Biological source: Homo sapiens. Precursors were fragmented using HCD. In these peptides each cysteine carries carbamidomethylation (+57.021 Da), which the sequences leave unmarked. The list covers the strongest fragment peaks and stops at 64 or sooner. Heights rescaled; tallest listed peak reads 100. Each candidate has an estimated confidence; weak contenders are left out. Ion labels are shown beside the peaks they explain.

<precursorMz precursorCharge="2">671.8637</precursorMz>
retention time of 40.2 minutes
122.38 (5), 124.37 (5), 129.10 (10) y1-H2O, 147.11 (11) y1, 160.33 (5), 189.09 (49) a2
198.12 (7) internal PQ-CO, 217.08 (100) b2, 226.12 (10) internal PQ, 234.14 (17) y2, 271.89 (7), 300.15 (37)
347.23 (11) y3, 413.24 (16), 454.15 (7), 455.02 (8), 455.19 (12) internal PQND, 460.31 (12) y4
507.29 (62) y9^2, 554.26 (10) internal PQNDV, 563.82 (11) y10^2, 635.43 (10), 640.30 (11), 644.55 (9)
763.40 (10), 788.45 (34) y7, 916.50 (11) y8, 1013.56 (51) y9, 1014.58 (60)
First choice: SELPQNDVLLSK [99%]
Chemical formula: C58H99N15O21
Matched intensity: 69%
Bond coverage: 8 of 11
Taxon: Homo sapiens
Observed mass: 1341.713 Da